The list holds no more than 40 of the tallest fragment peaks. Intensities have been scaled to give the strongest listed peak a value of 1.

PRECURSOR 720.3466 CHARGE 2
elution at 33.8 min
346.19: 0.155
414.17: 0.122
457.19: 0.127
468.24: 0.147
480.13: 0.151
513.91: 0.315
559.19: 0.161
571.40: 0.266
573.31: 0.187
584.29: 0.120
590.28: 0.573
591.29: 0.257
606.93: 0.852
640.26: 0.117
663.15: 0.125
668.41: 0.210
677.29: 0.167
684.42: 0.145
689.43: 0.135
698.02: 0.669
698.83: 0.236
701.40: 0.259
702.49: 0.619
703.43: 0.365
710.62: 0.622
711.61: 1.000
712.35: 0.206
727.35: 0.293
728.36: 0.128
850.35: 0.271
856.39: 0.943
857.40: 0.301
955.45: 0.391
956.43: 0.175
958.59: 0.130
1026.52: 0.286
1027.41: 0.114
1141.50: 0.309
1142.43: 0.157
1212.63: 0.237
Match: NLADAVEHGQTER
How sure: 99%
Calculated monoisotopic mass: 1438.6801 Da
Error: -1.0 ppm
Share of listed intensity explained: 63%
Bonds covered: 7 of 12
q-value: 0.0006
Protein: Ion-translocating oxidoreductase complex subunit C (rnfC, A0A1M6EGY8)
Order taken from the database: N1-L2, G9-R13
Matched peaks: 590.28 y5; 727.35 y6; 856.39 y7; 955.45 y8; 1026.52 y9; 513.91 y9++; 1141.50 y10; 571.40 y10++; 1212.63 y11; 606.93 y11++; 414.17 b4; 584.29 b6; 850.35 b8; 573.31 y5-NH3; 468.24 b5-NH3; 457.19 a5; 711.61 prec-H2O++; 591.29 y5 13C; 728.36 y6 13C; 857.40 y7 13C; 956.43 y8 13C; 1027.41 y9 13C; 1142.43 y10 13C

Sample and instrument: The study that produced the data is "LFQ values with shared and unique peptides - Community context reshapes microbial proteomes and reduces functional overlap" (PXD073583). Sample conditions: medium: YCFA medium. Digestion protease: trypsin. Fragmented by CID. Fragment masses are of low resolution, good to about 0.5 m/z.